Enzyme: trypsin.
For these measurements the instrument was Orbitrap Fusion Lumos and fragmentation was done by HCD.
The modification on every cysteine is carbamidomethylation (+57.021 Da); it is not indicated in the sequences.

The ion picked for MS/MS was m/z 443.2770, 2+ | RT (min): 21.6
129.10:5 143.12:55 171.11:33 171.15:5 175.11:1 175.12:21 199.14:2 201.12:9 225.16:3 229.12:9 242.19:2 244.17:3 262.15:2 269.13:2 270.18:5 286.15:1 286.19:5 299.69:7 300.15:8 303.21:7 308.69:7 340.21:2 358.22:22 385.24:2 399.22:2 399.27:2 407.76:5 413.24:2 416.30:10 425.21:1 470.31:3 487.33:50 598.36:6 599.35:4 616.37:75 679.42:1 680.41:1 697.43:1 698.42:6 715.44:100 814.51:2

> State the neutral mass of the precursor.
From (m/z − 1.00728) × 2 we get 884.539 Da.

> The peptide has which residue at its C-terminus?
Arginine (R)

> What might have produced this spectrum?
* AVVEALKR: very strong

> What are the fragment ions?
  143.12 a2
  171.11 b2
  171.15 int. VV-CO
  175.12 y1
  199.14 int. VV
  201.12 int. VE-CO
  229.12 int. VE
  242.19 a3
  270.18 b3
  286.19 y2-NH3
  299.69 y5-H2O 2+
  300.15 int. VEA
  303.21 y2
  308.69 y5 2+
  358.22 y6 2+
  399.22 b4
  399.27 y3-NH3
  407.76 y7 2+
  413.24 int. VEAL
  416.30 y3
  470.31 y4-NH3
  487.33 y4
  598.36 y5-H2O
  599.35 y5-NH3
  616.37 y5
  697.43 y6-H2O
  698.42 y6-NH3
  715.44 y6
  814.51 y7

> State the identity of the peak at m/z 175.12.
m/z: 175.12 | Ion: y1 | Description: the last residue (R), charge 1+